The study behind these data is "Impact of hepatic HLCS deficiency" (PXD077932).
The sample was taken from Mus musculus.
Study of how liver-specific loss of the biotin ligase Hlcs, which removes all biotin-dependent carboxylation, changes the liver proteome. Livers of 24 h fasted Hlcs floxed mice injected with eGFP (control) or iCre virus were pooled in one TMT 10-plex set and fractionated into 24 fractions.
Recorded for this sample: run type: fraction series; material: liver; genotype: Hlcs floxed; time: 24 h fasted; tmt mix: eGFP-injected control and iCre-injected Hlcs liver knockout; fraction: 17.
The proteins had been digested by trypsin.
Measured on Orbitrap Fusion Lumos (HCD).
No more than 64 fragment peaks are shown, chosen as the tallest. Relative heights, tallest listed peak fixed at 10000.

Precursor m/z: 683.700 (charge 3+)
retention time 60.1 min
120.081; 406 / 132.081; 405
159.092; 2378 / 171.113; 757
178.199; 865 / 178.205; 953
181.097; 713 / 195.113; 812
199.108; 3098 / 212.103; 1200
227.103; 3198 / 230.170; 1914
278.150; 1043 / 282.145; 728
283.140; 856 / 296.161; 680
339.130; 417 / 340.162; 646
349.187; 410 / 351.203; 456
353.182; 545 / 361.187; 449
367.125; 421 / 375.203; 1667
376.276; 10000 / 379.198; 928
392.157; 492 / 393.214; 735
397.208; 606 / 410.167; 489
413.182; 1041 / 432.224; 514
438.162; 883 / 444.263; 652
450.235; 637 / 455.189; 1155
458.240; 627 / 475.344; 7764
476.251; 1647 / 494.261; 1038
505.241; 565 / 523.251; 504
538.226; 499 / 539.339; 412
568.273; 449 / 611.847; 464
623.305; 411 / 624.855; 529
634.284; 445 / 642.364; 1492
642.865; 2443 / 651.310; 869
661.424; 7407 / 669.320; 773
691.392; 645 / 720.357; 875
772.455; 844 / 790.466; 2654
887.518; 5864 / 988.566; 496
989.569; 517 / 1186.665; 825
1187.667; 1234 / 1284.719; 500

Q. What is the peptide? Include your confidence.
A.
- DGPNALTPPPTTPEWVK(+229.16): 99%

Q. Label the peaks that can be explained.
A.
W immonium 159.092
int. TP-CO 171.113
int. TP-H2O 181.097
int. PP 195.113
int. TP 199.108
int. PN 212.103
int. PE 227.103
intact tag 230.170
int. TPP-H2O 278.150
int. PNA 283.140
int. TPP 296.161
int. GPNA 340.162
b4-NH3 367.125
y1 376.276
int. TPPP 393.214
int. PPTT 397.208
int. PEW 413.182
b5-NH3 438.162
y5++ 444.263
b5 455.189
y2 475.344
int. PPPTT 494.261
b6 568.273
int. PPTTPE 623.305
y9++ 642.364
b7-H2O 651.310
y3 661.424
b7 669.320
y4-H2O 772.455
y4 790.466
y5 887.518
y6 988.566
y6 isotope 989.569
y8 1186.665

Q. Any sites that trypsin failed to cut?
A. Zero missed sites.

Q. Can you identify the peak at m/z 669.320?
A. The ion b7 accounts for m/z 669.320: the first 7 residues (DGPNALT), charge 1+.